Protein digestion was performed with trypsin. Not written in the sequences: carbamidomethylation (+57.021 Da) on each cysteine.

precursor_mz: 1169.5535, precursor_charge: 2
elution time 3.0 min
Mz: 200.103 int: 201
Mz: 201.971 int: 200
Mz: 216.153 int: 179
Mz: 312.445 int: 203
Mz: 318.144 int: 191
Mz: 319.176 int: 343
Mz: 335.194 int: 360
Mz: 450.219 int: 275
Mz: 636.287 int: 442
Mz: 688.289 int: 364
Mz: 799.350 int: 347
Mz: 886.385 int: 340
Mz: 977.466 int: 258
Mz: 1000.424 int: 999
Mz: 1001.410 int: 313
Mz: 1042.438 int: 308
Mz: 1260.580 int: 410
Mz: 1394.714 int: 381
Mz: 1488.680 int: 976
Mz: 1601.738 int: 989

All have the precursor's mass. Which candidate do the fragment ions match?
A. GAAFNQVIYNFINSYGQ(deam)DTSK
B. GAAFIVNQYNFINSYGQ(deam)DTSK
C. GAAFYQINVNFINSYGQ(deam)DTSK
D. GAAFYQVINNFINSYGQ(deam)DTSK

Option: D; peptide: GAAFYQVINNFINSYGQ(deam)DTSK.

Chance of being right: 95%
Labelled peaks: 1000.424 (y_9), 1601.738 (y_14), 1488.680 (y_13), 636.287 (y_6), 1260.580 (y_11), 335.194 (y_3), 799.350 (y_7), 886.385 (y_8), 450.219 (y_4), 200.103 (b_3)